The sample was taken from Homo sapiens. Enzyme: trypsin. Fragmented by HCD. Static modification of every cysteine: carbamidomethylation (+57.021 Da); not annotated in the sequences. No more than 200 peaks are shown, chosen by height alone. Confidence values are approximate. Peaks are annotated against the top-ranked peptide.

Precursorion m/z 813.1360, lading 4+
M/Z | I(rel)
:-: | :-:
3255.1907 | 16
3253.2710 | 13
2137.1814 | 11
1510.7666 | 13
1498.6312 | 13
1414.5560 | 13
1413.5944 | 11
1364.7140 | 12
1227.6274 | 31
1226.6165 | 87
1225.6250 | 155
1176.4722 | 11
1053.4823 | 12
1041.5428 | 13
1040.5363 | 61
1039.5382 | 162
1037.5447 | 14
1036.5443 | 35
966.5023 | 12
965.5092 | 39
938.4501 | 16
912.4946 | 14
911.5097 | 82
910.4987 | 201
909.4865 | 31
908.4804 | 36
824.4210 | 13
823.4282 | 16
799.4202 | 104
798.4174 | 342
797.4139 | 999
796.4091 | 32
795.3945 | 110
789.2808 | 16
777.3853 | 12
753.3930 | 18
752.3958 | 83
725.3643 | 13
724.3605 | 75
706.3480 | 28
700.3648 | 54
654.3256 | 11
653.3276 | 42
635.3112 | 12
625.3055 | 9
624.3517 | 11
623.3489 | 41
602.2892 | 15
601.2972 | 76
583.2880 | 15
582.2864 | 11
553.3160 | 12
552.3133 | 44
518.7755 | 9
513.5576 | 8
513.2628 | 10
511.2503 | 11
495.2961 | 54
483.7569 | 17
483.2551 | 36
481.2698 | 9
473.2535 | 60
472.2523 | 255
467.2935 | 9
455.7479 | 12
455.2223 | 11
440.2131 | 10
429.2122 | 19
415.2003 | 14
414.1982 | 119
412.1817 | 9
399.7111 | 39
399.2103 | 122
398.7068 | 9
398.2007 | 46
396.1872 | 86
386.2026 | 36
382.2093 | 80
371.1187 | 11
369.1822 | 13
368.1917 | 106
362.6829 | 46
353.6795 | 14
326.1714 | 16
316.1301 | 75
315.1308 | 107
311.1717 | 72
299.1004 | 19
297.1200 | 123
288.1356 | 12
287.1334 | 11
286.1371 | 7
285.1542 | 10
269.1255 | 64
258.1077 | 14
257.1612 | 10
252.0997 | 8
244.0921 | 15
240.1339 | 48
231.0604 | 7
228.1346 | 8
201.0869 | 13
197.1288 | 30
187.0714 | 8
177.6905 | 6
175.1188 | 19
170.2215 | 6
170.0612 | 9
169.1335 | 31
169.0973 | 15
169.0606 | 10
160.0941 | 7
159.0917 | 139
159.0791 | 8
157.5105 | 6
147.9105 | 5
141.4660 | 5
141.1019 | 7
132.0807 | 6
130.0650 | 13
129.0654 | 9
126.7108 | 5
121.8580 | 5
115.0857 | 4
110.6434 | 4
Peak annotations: [(797.41, "y7"), (798.42, "y7 isotope"), (472.25, "y4"), (910.50, "y8"), (1039.54, "y9"), (1225.63, "y10"), (159.09, "imm. W"), (297.12, "b4-H2O"), (399.21, "y7²⁺"), (414.20, "b5"), (795.39, "b10"), (315.13, "b4"), (799.42, "y7 2nd isotope"), (396.19, "b5-H2O"), (911.51, "y8 isotope"), (382.21, "int(PAAAA)"), (601.30, "y5"), (316.13, "int(WE)"), (724.36, "b9"), (311.17, "int(PAAA)"), (1040.54, "y9 isotope"), (473.25, "y4 isotope"), (700.36, "y6"), (495.30, "int(PAAAAL)"), (240.13, "int(PAA)"), (653.33, "b8"), (965.51, "b12"), (399.71, "y7²⁺ isotope"), (483.26, "a6"), (908.48, "b11"), (386.20, "a5"), (1036.54, "b13"), (909.49, "b11 isotope"), (169.13, "int(VP-CO)"), (197.13, "int(VP)"), (706.35, "b9-H2O"), (429.21, "int(LWE)"), (175.12, "y1"), (326.17, "int(PVE)"), (169.10, "int(PA)"), (244.09, "b3"), (583.29, "y5-H2O"), (258.11, "int(GAE)"), (1037.54, "b13 isotope"), (415.20, "b5 isotope"), (1510.77, "y13"), (201.09, "int(AE)"), (1041.54, "y9 2nd isotope"), (725.36, "b9 isotope"), (635.31, "b8-H2O"), (777.39, "b10-H2O"), (288.14, "int(WE-CO)"), (455.75, "y8²⁺"), (287.13, "y2-NH3"), (582.29, "b7"), (654.33, "b8 isotope"), (455.22, "y4-NH3"), (511.25, "b6"), (169.06, "b2-H2O"), (285.15, "int(GGAV)"), (129.07, "int(GA)"), (228.13, "int(GAV)"), (187.07, "b2"), (159.08, "a2"), (231.06, "int(DD)"), (286.14, "int(DGL)"), (160.09, "imm. W isotope"), (141.10, "int(PA-CO)")]
Peptide matches:
  EGGAVPAAAALGAEADDDSADGLWELPVEPAER | 99%
Molecular formula: C139H213N37O53
Precursor error: +1.2 ppm
Backbone bonds with an ion: 21 of 32
Protein match: tRNA-uridine aminocarboxypropyltransferase 2 (DTWD2, Q8NBA8)
Position in protein: 33-65